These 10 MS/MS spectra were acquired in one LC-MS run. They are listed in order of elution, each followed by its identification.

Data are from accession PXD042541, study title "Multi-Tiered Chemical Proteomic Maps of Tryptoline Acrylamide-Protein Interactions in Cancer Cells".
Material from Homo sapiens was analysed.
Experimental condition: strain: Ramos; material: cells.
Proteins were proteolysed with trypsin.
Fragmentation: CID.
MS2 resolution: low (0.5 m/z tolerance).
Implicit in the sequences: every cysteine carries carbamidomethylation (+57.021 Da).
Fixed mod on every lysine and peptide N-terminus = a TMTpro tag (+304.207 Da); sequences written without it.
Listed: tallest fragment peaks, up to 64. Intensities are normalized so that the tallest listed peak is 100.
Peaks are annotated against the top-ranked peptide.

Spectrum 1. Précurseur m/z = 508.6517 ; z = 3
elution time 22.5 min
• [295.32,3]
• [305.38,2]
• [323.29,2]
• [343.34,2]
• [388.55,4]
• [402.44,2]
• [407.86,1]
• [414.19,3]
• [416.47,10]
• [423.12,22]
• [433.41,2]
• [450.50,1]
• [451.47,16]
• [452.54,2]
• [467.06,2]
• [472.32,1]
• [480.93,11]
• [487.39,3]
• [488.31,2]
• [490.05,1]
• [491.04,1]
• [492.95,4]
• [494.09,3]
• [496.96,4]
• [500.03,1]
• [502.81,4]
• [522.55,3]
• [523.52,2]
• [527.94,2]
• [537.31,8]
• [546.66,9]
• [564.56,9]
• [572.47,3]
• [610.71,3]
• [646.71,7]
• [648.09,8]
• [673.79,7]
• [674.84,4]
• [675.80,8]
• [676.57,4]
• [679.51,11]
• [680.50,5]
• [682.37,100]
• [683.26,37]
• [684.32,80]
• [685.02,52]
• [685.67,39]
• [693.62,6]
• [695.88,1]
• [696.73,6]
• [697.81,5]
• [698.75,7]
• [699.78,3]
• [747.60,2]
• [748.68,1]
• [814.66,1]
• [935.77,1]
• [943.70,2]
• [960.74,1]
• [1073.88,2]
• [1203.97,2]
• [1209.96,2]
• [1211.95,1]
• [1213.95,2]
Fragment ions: 451.47 = y1 | 564.56 = y2 | 693.62 = y3 | 546.66 = y6++ | 295.32 = b2++ | 416.47 = b4++ | 480.93 = b5++ | 572.47 = b2-NH3 | 685.67 = b3-NH3 | 452.54 = y1 isotope
Candidate: QRLEELK, 0.95
Modifications: only the fixed ones; Monoisotopic mass: 1522.9328 Da; Precursor error: +0.3 ppm; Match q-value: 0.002; Observed mass: 1522.933 Da

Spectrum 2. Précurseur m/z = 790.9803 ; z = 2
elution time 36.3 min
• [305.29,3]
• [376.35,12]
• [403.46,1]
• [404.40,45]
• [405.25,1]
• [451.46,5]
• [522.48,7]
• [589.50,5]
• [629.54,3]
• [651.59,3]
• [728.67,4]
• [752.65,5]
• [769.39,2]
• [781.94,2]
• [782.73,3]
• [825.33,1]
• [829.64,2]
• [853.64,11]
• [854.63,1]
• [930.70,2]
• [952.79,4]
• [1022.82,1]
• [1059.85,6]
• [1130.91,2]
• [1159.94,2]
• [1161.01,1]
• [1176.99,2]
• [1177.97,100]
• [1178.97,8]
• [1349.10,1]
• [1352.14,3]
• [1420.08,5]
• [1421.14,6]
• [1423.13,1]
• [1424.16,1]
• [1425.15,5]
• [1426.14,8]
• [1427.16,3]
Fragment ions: 451.46 = y1 | 522.48 = y2 | 651.59 = y3 | 752.65 = y4 | 853.64 = y5 | 952.79 = y6 | 1177.97 = y8 | 589.50 = y8++ | 404.40 = b1 | 629.54 = b3 | 728.67 = b4 | 829.64 = b5 | 930.70 = b6 | 1059.85 = b7 | 1130.91 = b8 | 1159.94 = y8-H2O | 376.35 = a1 | 405.25 = b1 isotope | 854.63 = y5 isotope | 1161.01 = y8-H2O isotope | 1178.97 = y8 isotope
Candidate: VPQVTTEAK, 0.99
Modifications: only the fixed ones; Monoisotopic mass: 1579.9431 Da; Precursor error: +1.9 ppm; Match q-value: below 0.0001; From protein: Cell cycle exit and neuronal differentiation protein 1 (CEND1, Q8N111); Taxon: Homo sapiens; Observed mass: 1579.946 Da

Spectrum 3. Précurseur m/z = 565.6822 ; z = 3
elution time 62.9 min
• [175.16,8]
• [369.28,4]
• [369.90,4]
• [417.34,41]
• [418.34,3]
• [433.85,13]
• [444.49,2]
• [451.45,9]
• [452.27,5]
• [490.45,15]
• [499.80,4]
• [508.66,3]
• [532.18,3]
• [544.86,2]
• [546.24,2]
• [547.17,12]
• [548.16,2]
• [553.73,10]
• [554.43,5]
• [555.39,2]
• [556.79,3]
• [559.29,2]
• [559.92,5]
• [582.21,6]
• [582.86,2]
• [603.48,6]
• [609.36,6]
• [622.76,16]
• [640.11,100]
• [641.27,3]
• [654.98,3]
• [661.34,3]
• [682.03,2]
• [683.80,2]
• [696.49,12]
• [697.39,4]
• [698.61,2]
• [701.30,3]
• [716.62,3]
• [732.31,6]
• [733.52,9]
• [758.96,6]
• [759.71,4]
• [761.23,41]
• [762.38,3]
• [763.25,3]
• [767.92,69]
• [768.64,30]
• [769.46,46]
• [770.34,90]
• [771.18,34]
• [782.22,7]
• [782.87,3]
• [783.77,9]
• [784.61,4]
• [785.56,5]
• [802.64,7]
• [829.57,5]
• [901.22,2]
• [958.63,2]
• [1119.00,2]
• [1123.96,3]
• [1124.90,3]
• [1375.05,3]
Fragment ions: 175.16 = y1 | 417.34 = y3 | 603.48 = y5 | 716.62 = y6 | 829.57 = y7 | 958.63 = y8 | 369.28 = b1++ | 433.85 = b2++ | 490.45 = b3++ | 547.17 = b4++ | 640.11 = b6++ | 696.49 = b7++ | 761.23 = b8++ | 559.92 = precursor-H2O+++ | 418.34 = y3 isotope
Candidate: KELLADLER, 0.99
Modifications: only the fixed ones; Monoisotopic mass: 1694.0224 Da; Precursor error: +1.4 ppm; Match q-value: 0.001; From protein: ATP-dependent DNA helicase Q5 (RECQL5, O94762); Taxon: Homo sapiens; Observed mass: 1694.025 Da

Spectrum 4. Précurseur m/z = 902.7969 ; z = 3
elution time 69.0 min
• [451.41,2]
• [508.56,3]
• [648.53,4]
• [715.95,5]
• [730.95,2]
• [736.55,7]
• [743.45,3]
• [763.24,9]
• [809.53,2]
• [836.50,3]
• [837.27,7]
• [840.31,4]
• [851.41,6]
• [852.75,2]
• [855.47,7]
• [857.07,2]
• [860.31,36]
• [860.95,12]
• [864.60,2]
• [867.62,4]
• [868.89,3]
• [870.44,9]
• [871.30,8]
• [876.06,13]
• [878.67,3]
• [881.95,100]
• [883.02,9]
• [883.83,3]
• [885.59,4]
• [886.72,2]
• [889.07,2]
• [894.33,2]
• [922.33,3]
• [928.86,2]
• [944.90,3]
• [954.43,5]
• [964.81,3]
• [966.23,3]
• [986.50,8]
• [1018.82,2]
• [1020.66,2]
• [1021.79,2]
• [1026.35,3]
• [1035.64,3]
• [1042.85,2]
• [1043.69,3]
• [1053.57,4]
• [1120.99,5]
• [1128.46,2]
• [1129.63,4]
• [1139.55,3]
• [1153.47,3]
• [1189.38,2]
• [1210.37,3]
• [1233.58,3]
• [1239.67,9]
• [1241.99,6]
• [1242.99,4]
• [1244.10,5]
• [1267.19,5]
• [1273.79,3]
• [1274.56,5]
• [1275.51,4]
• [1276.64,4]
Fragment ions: 851.41 = y7 | 763.24 = b9++
Candidate: M(+15.99)KPAGSVNDM(+15.99)ALDAFDLDR, 0.90
Modifications: oxidation on M1 and oxidation on M10; Monoisotopic mass: 2705.3650 Da; Precursor error: +1.4 ppm; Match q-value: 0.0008; From protein: Ena/VASP-like protein (EVL, Q9UI08); Taxon: Homo sapiens; Observed mass: 2705.369 Da

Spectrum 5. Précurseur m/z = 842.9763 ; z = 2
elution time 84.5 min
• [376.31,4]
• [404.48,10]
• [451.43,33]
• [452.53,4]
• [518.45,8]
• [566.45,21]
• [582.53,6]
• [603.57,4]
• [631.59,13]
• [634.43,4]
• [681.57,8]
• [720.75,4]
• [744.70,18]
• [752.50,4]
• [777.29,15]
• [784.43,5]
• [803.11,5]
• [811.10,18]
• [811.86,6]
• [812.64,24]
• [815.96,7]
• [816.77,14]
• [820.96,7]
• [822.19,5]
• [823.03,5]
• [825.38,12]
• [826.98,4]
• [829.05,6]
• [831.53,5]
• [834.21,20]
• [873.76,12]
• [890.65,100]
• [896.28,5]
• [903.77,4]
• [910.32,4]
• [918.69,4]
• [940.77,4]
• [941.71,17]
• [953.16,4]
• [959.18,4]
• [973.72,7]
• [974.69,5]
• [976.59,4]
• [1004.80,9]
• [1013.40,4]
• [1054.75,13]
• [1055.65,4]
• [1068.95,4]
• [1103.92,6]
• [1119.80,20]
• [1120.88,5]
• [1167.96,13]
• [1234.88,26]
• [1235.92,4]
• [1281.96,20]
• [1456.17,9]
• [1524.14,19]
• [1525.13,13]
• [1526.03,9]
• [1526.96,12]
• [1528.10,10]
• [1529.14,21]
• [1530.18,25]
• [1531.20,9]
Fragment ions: 451.43 = y1 | 566.45 = y2 | 681.57 = y3 | 812.64 = y4 | 941.71 = y5 | 1054.75 = y6 | 1167.96 = y7 | 1281.96 = y8 | 404.48 = b1 | 518.45 = b2 | 631.59 = b3 | 744.70 = b4 | 873.76 = b5 | 1004.80 = b6 | 1119.80 = b7 | 1234.88 = b8 | 603.57 = a3 | 834.21 = precursor-H2O++ | 452.53 = y1 isotope | 1055.65 = y6 isotope | 1120.88 = b7 isotope | 1235.92 = b8 isotope
Candidate: VNLLEMDDK, 0.99
Modifications: only the fixed ones; Monoisotopic mass: 1683.9363 Da; Precursor error: +1.1 ppm; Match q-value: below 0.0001; From protein: Serine/threonine-protein kinase Chk1 (CHEK1, O14757); Taxon: Homo sapiens; Observed mass: 1683.938 Da

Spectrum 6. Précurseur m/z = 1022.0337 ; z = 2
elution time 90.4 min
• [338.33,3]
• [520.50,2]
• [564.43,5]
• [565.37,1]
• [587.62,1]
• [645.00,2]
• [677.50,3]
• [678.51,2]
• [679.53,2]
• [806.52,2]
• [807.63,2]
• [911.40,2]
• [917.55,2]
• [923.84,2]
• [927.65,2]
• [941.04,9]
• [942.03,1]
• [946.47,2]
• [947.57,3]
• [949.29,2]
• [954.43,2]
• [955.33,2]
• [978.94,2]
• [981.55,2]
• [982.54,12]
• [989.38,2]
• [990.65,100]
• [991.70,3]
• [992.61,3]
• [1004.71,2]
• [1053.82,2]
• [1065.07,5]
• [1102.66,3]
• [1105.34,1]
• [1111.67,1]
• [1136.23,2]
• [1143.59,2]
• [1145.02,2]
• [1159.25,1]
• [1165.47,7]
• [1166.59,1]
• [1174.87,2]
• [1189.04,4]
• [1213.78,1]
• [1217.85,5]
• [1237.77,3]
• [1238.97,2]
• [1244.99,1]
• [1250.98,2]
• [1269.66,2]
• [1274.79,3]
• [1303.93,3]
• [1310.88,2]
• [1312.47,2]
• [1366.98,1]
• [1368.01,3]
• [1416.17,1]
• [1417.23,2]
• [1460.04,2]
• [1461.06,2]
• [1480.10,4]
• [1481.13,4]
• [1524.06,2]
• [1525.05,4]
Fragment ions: 338.33 = y2 | 564.43 = y4 | 677.50 = y5 | 806.52 = y6 | 520.50 = b2 | 991.70 = b6 | 1237.77 = b8 | 1480.10 = b10 | 565.37 = y4 isotope | 678.51 = y5 isotope | 1481.13 = b10 isotope
Candidate: SQPNM(+15.99)LFVEIPEYR, 0.90
Modifications: oxidation on M5; Monoisotopic mass: 2042.0468 Da; Precursor error: +3.0 ppm; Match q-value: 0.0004; From protein: Nuclear factor of activated T-cells, cytoplasmic 2 (NFATC2, Q13469); Taxon: Homo sapiens; Observed mass: 2042.053 Da

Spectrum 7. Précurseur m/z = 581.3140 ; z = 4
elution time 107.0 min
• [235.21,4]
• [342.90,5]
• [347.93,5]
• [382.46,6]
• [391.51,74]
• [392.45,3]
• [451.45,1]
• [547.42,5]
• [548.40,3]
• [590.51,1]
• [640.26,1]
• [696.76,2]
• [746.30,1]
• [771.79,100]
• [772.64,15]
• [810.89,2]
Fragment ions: 547.42 = y3 | 342.90 = y4++ | 391.51 = y5++ | 771.79 = b11++ | 548.40 = y3 isotope
Candidate: GDIIEVLERPDPHWWR, 0.99
Modifications: only the fixed ones; Monoisotopic mass: 2321.2241 Da; Precursor error: +1.2 ppm; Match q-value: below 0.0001; From protein: GRB2-related adapter protein (GRAP, Q13588); Taxon: Homo sapiens; Observed mass: 2321.227 Da

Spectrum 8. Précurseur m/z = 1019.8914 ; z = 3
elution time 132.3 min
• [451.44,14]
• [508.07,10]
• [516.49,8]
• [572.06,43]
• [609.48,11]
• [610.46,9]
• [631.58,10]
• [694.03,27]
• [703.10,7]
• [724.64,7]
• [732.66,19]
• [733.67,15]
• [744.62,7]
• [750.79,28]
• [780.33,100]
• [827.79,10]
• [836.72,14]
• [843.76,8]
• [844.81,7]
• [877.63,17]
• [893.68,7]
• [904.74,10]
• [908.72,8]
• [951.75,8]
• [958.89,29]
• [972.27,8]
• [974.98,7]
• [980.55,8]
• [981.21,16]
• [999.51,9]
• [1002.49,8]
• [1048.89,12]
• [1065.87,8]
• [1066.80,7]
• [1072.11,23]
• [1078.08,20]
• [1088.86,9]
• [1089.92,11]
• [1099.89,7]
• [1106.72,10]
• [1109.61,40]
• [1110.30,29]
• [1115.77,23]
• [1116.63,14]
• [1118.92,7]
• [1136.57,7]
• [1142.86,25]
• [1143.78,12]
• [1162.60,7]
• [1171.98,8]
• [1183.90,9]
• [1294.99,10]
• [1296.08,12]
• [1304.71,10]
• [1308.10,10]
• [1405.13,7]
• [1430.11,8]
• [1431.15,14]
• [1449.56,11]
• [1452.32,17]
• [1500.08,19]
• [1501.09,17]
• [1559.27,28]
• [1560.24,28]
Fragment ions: 451.44 = y1 | 893.68 = y5 | 1308.10 = y9 | 1405.13 = y10 | 703.10 = y10++ | 1559.27 = y12 | 780.33 = y12++ | 836.72 = y13++ | 958.89 = y15++ | 877.63 = b6 | 508.07 = b7++ | 1142.86 = b8 | 572.06 = b8++ | 1500.08 = b11 | 750.79 = b11++ | 904.74 = b15++ | 1118.92 = b19++ | 1109.61 = b19-H2O++ | 827.79 = b13++ or y13-H2O++ | 1143.78 = b8 isotope | 1501.09 = b11 isotope | 1560.24 = y12 isotope
Candidate: EGGSLEHQPFLPGPGPFLAELEK, 0.99
Modifications: only the fixed ones; Monoisotopic mass: 3056.6468 Da; Precursor error: +1.8 ppm; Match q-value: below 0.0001; From protein: Genetic suppressor element 1 (GSE1, Q14687); Taxon: Homo sapiens; Observed mass: 3056.652 Da

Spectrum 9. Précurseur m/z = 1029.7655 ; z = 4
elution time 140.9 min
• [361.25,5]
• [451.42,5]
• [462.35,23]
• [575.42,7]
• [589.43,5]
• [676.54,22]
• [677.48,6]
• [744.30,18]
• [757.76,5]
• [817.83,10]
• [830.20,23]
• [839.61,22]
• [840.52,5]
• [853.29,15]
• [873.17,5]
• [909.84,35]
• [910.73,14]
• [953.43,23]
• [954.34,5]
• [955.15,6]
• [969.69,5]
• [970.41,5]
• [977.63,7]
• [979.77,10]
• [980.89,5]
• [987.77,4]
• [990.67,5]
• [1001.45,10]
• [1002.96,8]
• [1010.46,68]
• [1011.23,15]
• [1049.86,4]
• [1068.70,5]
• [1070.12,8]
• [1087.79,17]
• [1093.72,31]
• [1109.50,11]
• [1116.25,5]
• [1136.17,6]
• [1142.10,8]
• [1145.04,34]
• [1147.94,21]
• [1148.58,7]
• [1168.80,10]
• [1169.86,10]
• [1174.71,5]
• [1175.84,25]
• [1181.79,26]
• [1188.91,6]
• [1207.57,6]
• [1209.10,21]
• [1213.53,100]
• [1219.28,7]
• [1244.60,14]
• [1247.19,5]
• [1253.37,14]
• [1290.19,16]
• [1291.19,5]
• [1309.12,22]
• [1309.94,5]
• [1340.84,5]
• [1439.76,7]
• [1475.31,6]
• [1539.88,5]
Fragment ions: 361.25 = y3 | 462.35 = y4 | 575.42 = y5 | 676.54 = y6 | 839.61 = y7 | 1168.80 = y10 | 1340.84 = y12 | 589.43 = b8++ | 744.30 = b11++ | 817.83 = b12++ | 853.29 = b13++ | 909.84 = b14++ | 953.43 = b15++ | 1010.46 = b16++ | 1109.50 = b18++ | 1145.04 = b19++ | 1209.10 = b20++ | 1244.60 = b21++ | 1309.12 = b22++ | 1001.45 = y18++ or b16-H2O++ | 677.48 = y6 isotope | 840.52 = y7 isotope
Candidate: AMASINERPVIFALSNPTAQAECTAEEAYTLTEGR, 0.99
Modifications: only the fixed ones; Monoisotopic mass: 4115.0264 Da; Precursor error: +1.6 ppm; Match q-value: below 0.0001; From protein: NAD-dependent malic enzyme, mitochondrial (ME2, P23368); Taxon: Homo sapiens; Observed mass: 4115.033 Da

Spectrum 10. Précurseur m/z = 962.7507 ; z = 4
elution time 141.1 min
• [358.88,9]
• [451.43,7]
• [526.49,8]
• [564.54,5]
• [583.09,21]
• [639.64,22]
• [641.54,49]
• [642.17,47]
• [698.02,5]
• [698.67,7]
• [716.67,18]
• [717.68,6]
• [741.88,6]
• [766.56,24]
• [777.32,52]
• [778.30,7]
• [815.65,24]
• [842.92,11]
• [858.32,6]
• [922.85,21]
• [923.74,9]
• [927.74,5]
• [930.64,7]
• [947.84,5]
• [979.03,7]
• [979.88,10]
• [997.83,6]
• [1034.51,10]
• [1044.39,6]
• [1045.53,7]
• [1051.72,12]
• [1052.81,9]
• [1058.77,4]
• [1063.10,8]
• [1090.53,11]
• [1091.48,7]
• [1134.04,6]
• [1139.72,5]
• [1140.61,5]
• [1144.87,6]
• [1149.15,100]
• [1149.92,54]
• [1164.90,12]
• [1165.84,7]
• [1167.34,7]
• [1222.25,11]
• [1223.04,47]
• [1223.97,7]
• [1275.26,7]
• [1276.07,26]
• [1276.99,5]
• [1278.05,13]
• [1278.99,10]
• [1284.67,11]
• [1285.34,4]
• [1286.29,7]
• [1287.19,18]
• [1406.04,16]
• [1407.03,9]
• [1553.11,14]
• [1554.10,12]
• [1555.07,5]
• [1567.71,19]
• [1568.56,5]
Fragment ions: 451.43 = y1 | 716.67 = y4 | 358.88 = y4++ | 641.54 = y9++ | 741.88 = y11++ | 842.92 = y13++ | 766.56 = y18+++ | 1222.25 = y19++ | 564.54 = b3 | 1051.72 = b7 | 526.49 = b7++ | 1164.90 = b8 | 583.09 = b8++ | 639.64 = b9++ | 1406.04 = b10 | 1553.11 = b11 | 777.32 = b11++ | 922.85 = y14++ or b6 | 717.68 = y4 isotope | 1052.81 = b7 isotope | 1165.84 = b8 isotope | 1407.03 = b10 isotope | 1554.10 = b11 isotope
Candidate: ASTDNEELLQFPLELCSDSLPSHPFPPAK, 0.99
Modifications: only the fixed ones; Monoisotopic mass: 3846.9635 Da; Precursor error: +2.6 ppm; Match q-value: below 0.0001; From protein: C2 domain-containing protein 5 (C2CD5, Q86YS7); Taxon: Homo sapiens; Observed mass: 3846.974 Da